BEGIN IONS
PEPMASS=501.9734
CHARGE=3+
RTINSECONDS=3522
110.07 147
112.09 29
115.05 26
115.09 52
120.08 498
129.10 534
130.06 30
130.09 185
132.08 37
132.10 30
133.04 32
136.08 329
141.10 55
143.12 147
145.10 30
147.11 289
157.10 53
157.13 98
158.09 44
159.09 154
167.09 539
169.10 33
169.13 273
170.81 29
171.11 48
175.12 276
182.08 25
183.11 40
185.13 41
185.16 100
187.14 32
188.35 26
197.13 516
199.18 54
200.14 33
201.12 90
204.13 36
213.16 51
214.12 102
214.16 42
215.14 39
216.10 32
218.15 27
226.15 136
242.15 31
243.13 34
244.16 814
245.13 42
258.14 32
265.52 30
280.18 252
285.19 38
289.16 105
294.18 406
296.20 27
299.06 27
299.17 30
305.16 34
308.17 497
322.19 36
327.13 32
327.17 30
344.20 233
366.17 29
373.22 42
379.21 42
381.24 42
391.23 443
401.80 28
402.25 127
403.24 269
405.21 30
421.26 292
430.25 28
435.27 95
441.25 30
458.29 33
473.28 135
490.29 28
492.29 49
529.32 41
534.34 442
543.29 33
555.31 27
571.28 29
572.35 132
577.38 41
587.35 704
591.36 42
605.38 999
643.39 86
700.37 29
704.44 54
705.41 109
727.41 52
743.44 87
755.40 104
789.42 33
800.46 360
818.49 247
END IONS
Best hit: [Carbamidomethyl]-HILIAVGGVPVFPK (prob. 40%) / H[Carbamidomethyl]ILIAVGGVPVFPK (prob. 35%)
Precursor neutral mass: 1502.898 Da
Peaks accounted for, taking the likeliest candidate: 605.38 is b5, 244.16 is y2, 587.35 is y5, 167.09 is a1, 129.10 is y1-H2O, 197.13 is int VP, 120.08 is F immonium, 308.17 is b2, 391.23 is y3, 534.34 is b4, 294.18 is y5++, 800.46 is y8, 421.26 is b3, 147.11 is y1, 169.13 is int VP-CO, 403.24 is b3-H2O, 280.18 is a2, 818.49 is b8, 344.20 is int PVF, 130.09 is y1-NH3, 143.12 is int AV-CO, 110.07 is H immonium, 226.15 is y2-H2O, 214.12 is int VGG, 157.13 is int IA-CO, 743.44 is y7, 704.44 is b6, 157.10 is int VG, 171.11 is int AV, 373.22 is y3-H2O, 245.13 is int FP, 381.24 is b7++, 577.38 is a5, 185.13 is int IA, 296.20 is int VPV, 115.05 is int GG

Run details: Species of origin: Phaeodactylum tricornutum. Sample details: material: cells. Proteolytic enzyme: trypsin. Acquired on Q Exactive Plus.